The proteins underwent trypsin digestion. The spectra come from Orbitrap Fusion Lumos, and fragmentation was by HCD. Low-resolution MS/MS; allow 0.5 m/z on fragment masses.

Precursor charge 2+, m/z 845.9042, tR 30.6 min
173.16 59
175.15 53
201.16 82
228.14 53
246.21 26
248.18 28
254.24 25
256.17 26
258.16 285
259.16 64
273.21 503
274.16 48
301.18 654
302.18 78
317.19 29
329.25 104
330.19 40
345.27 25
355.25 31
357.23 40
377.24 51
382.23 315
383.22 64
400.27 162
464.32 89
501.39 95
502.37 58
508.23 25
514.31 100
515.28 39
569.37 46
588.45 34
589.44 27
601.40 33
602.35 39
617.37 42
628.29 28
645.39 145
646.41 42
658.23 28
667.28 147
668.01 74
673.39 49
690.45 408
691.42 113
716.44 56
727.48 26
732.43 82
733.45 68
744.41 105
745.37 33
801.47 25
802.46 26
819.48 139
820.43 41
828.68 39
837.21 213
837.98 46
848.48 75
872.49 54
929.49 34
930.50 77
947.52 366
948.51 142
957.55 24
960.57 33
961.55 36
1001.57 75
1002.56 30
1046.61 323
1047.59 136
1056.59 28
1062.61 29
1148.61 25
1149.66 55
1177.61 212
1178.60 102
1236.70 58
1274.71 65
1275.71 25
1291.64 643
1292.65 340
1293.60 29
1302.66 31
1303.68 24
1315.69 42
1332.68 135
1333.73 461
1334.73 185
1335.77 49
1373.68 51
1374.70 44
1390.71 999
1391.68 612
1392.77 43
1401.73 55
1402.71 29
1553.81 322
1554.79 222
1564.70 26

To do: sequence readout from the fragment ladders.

The precursor has m/z 845.9042 and charge 2+, which gives a neutral mass of 1689.794 Da.

Starting from water plus a proton (19.018), the y series reads from the C-terminus:
y1 175.15: +156.13 = R
y2 246.21: +71.06 = A
y3 317.19: +70.98 = A
y4 464.32: +147.13 = F
y6 690.45: +226.13 = perhaps E + P, or L/I + L/I (order unknown)
y7 819.48: +129.03 = E
y8 947.52: +128.04 = K/Q
y9 1046.61: +99.09 = V
y10 1177.61: +131.00 = M
y11 1291.64: +114.03 = N
y12 1390.71: +99.07 = V
y13 1553.81: +163.10 = Y
Taking the last y ion from MH+ leaves 136.99 = H

The b series is read from the N-terminus and starts from a proton (1.007):
b2 301.18: +300.17 = perhaps H + Y, or N + W (order unknown)
b3 400.27: +99.09 = V
b4 514.31: +114.04 = N
b5 645.39: +131.08 = M
b6 744.41: +99.02 = V
b7 872.49: +128.08 = K/Q
b8 1001.57: +129.08 = E
b? 1374.70: +373.13 = unidentified residues
Remainder from the last b ion to MH+ minus water: 298.09 = unidentified residues

Reading, N- to C-terminus: HYVNMV(K/Q)E<gap 226.13>FAAR (unresolved stretches are given as masses).

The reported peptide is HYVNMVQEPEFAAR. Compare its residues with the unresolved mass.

226.13: PE, 226.095 by calculation
Its calculated mass is 1689.793 Da, and the precursor gives 1689.794.

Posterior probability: 0.99
Peak identities: 175.15 -> y1, 246.21 -> y2, 317.19 -> y3, 464.32 -> y4, 690.45 -> y6, 819.48 -> y7, 947.52 -> y8, 1046.61 -> y9, 1177.61 -> y10, 1291.64 -> y11, 1390.71 -> y12, 1553.81 -> y13, 301.18 -> b2, 400.27 -> b3, 514.31 -> b4, 645.39 -> b5, 744.41 -> b6, 872.49 -> b7, 1001.57 -> b8, 501.39 -> b8(2+), 1374.70 -> b11, 228.14 -> y2-18, 673.39 -> y6-17, 801.47 -> y7-18, 802.46 -> y7-17, 929.49 -> y8-18, 930.50 -> y8-17, 1274.71 -> y11-17, 1373.68 -> y12-17, 382.23 -> b3-18, 628.29 -> b5-17, 727.48 -> b6-17, 273.21 -> a2, 617.37 -> a5, 716.44 -> a6, 837.21 -> prec-18(2+), 515.28 -> b4 M+1, 691.42 -> y6 M+1, 745.37 -> b6 M+1, 820.43 -> y7 M+1, 948.51 -> y8 M+1, 1002.56 -> b8 M+1, 1047.59 -> y9 M+1, 1178.60 -> y10 M+1, 1275.71 -> y11-17 M+1, 1292.65 -> y11 M+1, 1391.68 -> y12 M+1, 1554.79 -> y13 M+1